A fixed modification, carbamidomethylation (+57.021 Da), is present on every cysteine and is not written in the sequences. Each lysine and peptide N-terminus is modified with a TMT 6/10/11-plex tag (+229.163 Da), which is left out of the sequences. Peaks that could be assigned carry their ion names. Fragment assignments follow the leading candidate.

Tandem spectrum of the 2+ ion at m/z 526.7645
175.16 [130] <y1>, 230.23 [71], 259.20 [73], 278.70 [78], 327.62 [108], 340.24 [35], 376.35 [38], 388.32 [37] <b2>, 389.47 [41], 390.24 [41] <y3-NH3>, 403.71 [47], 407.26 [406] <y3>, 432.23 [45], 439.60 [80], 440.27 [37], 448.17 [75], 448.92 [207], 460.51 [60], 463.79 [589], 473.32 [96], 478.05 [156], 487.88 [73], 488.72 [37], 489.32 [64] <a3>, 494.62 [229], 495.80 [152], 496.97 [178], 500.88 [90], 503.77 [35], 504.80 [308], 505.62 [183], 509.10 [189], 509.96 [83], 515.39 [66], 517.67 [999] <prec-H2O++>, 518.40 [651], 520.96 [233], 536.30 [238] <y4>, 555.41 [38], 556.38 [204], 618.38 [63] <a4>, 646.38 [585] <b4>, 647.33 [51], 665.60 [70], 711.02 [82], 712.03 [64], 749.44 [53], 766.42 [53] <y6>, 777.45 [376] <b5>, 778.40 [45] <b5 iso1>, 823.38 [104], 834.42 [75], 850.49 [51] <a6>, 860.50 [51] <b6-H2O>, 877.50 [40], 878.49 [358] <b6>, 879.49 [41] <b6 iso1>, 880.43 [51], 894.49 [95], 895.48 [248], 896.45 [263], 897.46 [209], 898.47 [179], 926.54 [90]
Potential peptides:
1. GTEEMTR (near certain)
PTMs: only the fixed ones
Explained intensity: 36%
Bonds covered: 6 of 6
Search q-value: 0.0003
Source protein: DnaJ homolog subfamily C member 16 (DNAJC16, Q9Y2G8)
Taxon: Homo sapiens

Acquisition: The specimen is from Homo sapiens. Digest: trypsin. Note that the data were acquired on Orbitrap Fusion Lumos with CID fragmentation. Fragment masses are of low resolution, good to about 0.5 m/z.